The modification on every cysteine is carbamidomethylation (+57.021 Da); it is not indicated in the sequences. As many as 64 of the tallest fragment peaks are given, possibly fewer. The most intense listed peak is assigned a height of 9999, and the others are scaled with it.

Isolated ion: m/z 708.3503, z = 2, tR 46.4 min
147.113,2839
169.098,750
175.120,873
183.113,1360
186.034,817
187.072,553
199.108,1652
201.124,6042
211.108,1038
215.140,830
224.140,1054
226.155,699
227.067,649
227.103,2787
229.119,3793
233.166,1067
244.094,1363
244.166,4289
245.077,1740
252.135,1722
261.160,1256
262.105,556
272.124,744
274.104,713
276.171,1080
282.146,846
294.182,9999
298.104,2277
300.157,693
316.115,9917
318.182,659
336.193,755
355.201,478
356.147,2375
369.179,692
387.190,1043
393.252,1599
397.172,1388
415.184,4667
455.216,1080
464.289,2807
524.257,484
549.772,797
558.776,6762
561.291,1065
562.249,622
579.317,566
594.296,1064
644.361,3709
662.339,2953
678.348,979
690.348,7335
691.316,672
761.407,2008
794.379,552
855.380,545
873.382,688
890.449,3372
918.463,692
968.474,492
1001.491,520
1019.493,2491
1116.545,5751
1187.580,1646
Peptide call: EVAPEEVTSTEPK
Confidence: firm, 99%
Modified residues: none
Formula: C60H98N14O25
Monoisotopic mass: 1414.6828 Da
Share of listed intensity explained: 45%
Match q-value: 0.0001
Order not shown by the fragments: E1-V2, S9-E11
Matched peaks: y1 = 147.113; a2 = 201.124; b2-H2O = 211.108; y2-H2O = 226.155; b2 = 229.119; y2 = 244.166; b3-H2O = 282.146; b3 = 300.157; y3-H2O = 355.201; internal PEE = 356.147; internal STEP = 415.184; internal PEEV = 455.216; y10-H2O++ = 549.772; y10++ = 558.776; y5 = 561.291; y11++ = 594.296; y6 = 662.339; y7 = 761.407; y8 = 890.449; y9-H2O = 1001.491; y9 = 1019.493; y10 = 1116.545; y11 = 1187.580

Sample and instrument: Biological source: Bombyx mori. Developmental time course of the silkworm Bombyx mori covering egg, larval, pupal and adult stages, profiled by paired proteomics and 3' RNA-seq from the same whole-animal samples. Five pooled replicates per timepoint were measured by label-free single-shot proteomics to characterise stage-specific protein dynamics and compare them with transcripts and with Drosophila melanogaster. Sample details: material: whole animal; time: pupa, day 3 post-pupation; stage: pupa. The digesting enzyme was trypsin. MS2 spectra: HCD, acquired on Orbitrap Exploris 480.